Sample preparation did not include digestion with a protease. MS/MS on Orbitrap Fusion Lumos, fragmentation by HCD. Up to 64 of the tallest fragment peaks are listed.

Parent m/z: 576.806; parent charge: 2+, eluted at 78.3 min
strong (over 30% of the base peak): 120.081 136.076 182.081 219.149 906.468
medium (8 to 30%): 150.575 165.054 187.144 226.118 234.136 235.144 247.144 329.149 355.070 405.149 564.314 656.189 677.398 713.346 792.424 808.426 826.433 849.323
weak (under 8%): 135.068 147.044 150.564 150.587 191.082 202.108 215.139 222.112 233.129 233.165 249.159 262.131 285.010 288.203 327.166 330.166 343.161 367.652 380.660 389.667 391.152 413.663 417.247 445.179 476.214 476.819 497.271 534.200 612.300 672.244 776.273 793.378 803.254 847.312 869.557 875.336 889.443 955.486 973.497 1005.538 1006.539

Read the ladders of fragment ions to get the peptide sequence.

The precursor is at m/z 576.806, its charge is 2+, and its neutral mass is 1151.597 Da.

y series read C-terminus first; origin at water plus a proton (19.018):
y2 288.203: +269.185 = possibly L/I + R
y3 417.247: +129.044 = E
y4 564.314: +147.067 = F
y5 677.398: +113.084 = L/I
y6 792.424: +115.026 = D
y7 906.468: +114.044 = N
y8 1005.538: +99.070 = V
MH+ - last y ion: 147.07 = F

b series (read from the N-terminus; start 1.007, a proton):
b2 247.144: +246.137 = possibly F + V
b4 476.214: +229.070 = possibly D + N

Partial sequence: FVNDLFE[269.185 Da]. Leu and Ile weigh the same, so both are written L.

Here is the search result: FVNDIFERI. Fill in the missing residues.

269.185 = RI (calculated 269.185)
Whole peptide: calculated 1151.598 Da, measured 1151.597.

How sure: very high
Explained peaks: [(120.08, "imm. F"), (219.15, "a2"), (247.14, "b2"), (288.20, "y2"), (343.16, "internal NDI"), (417.25, "y3"), (476.21, "b4"), (564.31, "y4"), (677.40, "y5"), (792.42, "y6"), (889.44, "y7-17"), (906.47, "y7"), (1005.54, "y8"), (1006.54, "y8 isotope")]